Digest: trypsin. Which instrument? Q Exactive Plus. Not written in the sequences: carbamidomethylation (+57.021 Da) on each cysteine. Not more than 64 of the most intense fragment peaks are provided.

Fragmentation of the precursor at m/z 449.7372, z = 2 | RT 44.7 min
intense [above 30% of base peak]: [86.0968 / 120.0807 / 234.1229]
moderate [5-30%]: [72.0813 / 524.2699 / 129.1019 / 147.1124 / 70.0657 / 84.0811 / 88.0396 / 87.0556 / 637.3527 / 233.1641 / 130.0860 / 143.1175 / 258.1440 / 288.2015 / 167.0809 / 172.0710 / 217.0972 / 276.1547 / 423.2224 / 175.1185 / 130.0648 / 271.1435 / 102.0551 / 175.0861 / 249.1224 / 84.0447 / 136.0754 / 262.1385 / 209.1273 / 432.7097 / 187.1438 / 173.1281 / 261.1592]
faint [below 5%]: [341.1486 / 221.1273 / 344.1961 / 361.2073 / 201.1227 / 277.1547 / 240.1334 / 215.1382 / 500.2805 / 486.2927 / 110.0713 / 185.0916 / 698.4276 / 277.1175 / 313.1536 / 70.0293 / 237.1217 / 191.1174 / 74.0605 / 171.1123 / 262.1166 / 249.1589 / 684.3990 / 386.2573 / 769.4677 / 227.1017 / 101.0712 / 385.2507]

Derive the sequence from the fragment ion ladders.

The precursor at m/z 449.7372, charge 2+, has a neutral mass of 897.460 Da.

The y ions, taken from the C-terminus, build up from water plus a proton (19.018):
y1 147.1124: +128.0946 = K
y2 276.1547: +129.0423 = E
y3 423.2224: +147.0677 = F
y4 524.2699: +101.0475 = T
y5 637.3527: +113.0828 = L/I
Step from the last y ion to MH+: 261.11 = a gap that may be F + N (this step gives no order)

Partial sequence: {261.11}LTFEK. Leu and Ile weigh the same, so both are written L.

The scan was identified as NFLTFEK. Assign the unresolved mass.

- NF: calculated 261.111, observed 261.11
Calculated mass 897.460 Da; observed 897.460 Da.

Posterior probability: 0.99
Peak annotations: 147.1124 y1, 276.1547 y2, 423.2224 y3, 524.2699 y4, 637.3527 y5, 262.1166 b2, 129.1019 y1-18, 130.0860 y1-17, 258.1440 y2-18, 87.0556 a1, 234.1229 a2, 187.1438 int(LT-28), 215.1382 int(LT), 221.1273 int(TF-28), 233.1641 int(FL-28), 249.1224 int(TF), 261.1592 int(FL), 277.1175 int(FE), 74.0605 immonium T, 84.0447 immonium E-18, 84.0811 immonium K-17, 86.0968 immonium L/I, 102.0551 immonium E, 120.0807 immonium F